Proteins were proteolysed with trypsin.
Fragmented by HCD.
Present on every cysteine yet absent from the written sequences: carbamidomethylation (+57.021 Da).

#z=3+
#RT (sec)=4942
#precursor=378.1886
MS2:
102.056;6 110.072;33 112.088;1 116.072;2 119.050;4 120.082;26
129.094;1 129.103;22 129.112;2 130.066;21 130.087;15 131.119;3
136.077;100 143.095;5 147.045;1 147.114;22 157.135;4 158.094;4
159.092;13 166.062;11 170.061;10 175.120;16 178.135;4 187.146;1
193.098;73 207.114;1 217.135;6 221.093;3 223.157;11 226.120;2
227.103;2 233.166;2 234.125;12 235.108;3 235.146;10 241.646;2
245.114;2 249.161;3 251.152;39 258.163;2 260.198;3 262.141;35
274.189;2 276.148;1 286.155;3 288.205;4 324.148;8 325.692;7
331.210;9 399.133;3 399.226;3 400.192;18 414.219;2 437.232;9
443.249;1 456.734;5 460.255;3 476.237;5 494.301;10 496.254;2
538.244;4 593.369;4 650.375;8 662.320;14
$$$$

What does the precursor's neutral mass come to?
Using (m/z − 1.00728) × 3, the mass is 1131.544 Da.

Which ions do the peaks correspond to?
147.114 [y1 +K], 262.141 [y2 +D], 476.237 [y4 +VN[Deamidated]], 662.320 [y5 +W], 400.192 [y6++ +H], 456.734 [y7++ +L], 221.093 [b2 +GY], 129.103 [y1-H2O], 130.087 [y1-NH3], 245.114 [y2-NH3], 193.098 [a2], 223.157 [LH-CO internal], 251.152 [LH internal], 258.163 [WV-CO internal], 286.155 [WV internal], 324.148 [HW internal], 437.232 [LHW internal], 538.244 [HWVN[Deamidated] internal], 110.072 [Imm-H], 136.077 [Imm-Y], 159.092 [Imm-W]

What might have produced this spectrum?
{"GYLHWVN[Deamidated]DK": "99%"}